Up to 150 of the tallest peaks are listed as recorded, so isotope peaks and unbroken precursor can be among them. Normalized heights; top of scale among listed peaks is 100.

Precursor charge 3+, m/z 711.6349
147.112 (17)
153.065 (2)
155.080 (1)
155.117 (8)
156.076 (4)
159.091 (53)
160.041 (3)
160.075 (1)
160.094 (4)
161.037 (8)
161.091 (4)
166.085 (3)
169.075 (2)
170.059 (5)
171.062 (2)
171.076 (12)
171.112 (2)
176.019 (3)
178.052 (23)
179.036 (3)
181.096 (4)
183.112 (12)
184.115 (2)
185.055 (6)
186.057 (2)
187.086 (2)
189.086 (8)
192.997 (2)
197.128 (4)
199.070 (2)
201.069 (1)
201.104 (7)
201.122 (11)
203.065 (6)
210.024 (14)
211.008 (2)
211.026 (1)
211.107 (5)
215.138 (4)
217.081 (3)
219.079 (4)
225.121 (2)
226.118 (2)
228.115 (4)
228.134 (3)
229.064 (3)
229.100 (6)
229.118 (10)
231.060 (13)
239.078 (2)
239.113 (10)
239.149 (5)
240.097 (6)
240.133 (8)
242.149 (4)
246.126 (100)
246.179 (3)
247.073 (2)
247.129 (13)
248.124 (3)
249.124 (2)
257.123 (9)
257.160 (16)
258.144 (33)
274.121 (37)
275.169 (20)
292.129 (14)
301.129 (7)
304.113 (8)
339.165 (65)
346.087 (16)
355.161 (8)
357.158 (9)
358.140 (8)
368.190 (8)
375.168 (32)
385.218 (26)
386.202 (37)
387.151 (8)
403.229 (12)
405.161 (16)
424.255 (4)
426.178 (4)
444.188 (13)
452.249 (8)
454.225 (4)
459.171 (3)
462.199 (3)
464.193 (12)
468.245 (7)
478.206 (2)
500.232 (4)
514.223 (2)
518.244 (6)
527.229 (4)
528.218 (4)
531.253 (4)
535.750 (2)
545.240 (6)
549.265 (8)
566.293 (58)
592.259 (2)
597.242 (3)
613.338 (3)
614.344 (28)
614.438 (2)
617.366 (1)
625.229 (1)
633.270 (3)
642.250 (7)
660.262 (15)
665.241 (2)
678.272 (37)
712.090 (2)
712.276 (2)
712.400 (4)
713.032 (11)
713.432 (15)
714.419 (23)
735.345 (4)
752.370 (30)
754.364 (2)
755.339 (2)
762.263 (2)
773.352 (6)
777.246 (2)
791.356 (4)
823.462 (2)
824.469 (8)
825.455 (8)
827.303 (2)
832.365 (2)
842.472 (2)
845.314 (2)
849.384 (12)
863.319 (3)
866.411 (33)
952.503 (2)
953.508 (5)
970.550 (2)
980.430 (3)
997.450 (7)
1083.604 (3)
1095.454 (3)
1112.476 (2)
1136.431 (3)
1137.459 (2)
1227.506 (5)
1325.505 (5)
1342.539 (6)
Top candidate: C[Carbamidomethyl]ITSTDIDDDMNWYQQK
P(correct): 99%
Modified residues: carbamidomethylation on C1; Chemical formula: C89H133N23O34S2; Theoretical neutral mass: 2131.8827 Da; Mass error: +0.1 ppm; Explained intensity: 63%
Fragment ions: 147.112 (y1); 159.091 (imm(W)); 160.094 (imm(W) isotope); 161.091 (int(TS-28)); 171.076 (int(TS-18)); 189.086 (int(TS)); 197.128 (int(IT-18)); 199.070 (int(TD-18)); 201.122 (int(DI-28)); 203.065 (int(DD-28)); 215.138 (int(IT)); 217.081 (int(TD)); 219.079 (int(DM-28)); 229.118 (int(DI)); 231.060 (int(DD)); 246.126 (a2); 247.073 (int(DM)); 247.129 (a2 isotope); 257.123 (int(QQ)); 257.160 (y2-18); 258.144 (y2-17); 274.121 (b2); 275.169 (y2); 292.129 (int(YQ)); 301.129 (int(NW)); 304.113 (int(STD)); 346.087 (int(DDD)); 357.158 (b3-18); 375.168 (b3); 385.218 (y3-18); 386.202 (y3-17); 403.229 (y3); 405.161 (int(TSTD)); 444.188 (b4-18); 459.171 (int(DIDD)); 462.199 (b4); 464.193 (int(NWY)); 478.206 (int(WYQ)); 545.240 (b5-18); 549.265 (y4-17); 566.293 (y4); 660.262 (b6-18); 678.272 (b6); 735.345 (y5-17); 752.370 (y5); 773.352 (b7-18); 791.356 (b7); 849.384 (y6-17); 866.411 (y6); 980.430 (y7-17); 997.450 (y7); 1095.454 (y8-17); 1112.476 (y8); 1136.431 (b10); 1227.506 (y9); 1325.505 (y10-17); 1342.539 (y10)

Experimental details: Sample source (organism): Mus musculus. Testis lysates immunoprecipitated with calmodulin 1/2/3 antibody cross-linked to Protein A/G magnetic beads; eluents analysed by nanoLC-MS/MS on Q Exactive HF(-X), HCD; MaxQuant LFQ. Recorded for this sample: strain: C57BL/6J; material: testis; time: 8 weeks of age; extract: calmodulin immunoprecipitation eluate. Enzymatic digestion was performed using trypsin. Instrument of acquisition: Q Exactive HF. Fragments with a clear isotope pattern were recalculated as singly charged ions.